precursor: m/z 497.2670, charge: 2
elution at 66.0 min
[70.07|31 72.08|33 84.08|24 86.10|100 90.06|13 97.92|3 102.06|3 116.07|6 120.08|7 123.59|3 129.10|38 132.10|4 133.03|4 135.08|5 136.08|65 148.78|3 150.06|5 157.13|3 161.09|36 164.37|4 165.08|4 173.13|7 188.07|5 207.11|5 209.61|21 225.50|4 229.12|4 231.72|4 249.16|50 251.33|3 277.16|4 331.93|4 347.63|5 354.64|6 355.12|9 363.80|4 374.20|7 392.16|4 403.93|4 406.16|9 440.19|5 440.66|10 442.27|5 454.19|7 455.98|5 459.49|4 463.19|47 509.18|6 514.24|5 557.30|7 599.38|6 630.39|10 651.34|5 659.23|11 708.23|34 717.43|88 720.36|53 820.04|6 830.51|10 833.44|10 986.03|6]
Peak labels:
mz,ion
84.08,immonium K-NH3
86.10,immonium L/I
90.06,y1
102.06,immonium E
136.08,immonium Y
161.09,y2
442.27,b4
557.30,b5
720.36,b6
833.44,b7
Peptide candidates:
  KEIADYLAA	99%
Mods: none
Formula: C45H72N10O15
Bond coverage: 5 of 8
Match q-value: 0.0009

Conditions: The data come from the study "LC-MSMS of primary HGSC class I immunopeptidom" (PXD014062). organism=Homo sapiens. Sample details: material: ovarian tumor tissue; clinical group: high-grade serous ovarian carcinoma; extract: MHC class I immunoprecipitated peptides (W6/32). Was there a digestion step? No, the peptides were measured without protease treatment. These spectra were measured on Q Exactive HF.